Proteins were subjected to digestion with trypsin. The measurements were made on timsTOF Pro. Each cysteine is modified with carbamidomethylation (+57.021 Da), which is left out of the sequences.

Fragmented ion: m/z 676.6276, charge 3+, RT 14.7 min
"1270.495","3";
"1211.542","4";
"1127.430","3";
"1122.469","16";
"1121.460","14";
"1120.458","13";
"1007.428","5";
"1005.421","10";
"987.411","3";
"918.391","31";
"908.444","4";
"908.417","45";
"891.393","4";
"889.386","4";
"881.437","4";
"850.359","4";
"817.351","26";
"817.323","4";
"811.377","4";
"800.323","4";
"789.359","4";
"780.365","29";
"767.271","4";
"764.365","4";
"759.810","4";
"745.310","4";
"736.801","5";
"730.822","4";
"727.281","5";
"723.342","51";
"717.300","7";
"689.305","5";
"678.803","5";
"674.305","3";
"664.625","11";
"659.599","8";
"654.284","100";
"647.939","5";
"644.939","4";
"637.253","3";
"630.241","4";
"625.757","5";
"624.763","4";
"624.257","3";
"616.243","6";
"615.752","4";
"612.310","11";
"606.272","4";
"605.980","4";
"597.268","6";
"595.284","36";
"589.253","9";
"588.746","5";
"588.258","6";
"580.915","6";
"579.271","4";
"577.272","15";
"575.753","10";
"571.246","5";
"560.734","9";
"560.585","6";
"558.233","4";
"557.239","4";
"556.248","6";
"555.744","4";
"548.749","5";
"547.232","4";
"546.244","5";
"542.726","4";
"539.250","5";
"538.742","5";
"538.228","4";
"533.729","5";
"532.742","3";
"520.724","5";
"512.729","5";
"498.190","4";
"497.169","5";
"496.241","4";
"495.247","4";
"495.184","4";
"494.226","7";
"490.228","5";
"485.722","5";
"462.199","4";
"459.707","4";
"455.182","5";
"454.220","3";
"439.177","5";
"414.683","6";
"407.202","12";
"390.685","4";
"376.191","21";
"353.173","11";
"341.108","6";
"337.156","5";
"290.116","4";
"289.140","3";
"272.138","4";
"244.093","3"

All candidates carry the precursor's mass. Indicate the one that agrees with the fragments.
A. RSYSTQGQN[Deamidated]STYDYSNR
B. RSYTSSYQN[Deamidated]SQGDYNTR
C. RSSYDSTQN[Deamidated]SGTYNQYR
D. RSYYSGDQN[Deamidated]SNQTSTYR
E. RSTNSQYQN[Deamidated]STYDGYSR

The answer is A, RSYSTQGQN[Deamidated]STYDYSNR.

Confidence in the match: almost certain
Peak annotations: 376.19: y3+, 539.25: y4+, 654.28: y5+, 817.35: y6+, 918.39: y7+, 459.71: y7++, 1005.42: y8+, 1120.46: y9+, 560.73: y9++, 624.76: y10++, 717.30: y12++, 407.20: b3+, 494.23: b4+, 595.28: b5+, 723.34: b6+, 780.37: b7+, 390.69: b7++, 908.42: b8+, 555.74: b10++, 1211.54: b11+, 606.27: b11++, 745.31: b13++, 272.14: y2-NH3+, 637.25: y5-NH3+, 800.32: y6-NH3+, 987.41: y8-H2O+, 615.75: y10-H2O++, 616.24: y10-NH3++, 577.27: b5-H2O+, 289.14: b5-H2O++, 353.17: b6-H2O++, 891.39: b8-NH3+, 547.23: b10-NH3++, 597.27: b11-H2O++, 678.80: b12-H2O++, 736.80: b13-NH3++, 244.09: QN[Deamidated] internal, 556.25: b10++ iso1, 1121.46: y9+ iso1, 1122.47: y9+ iso2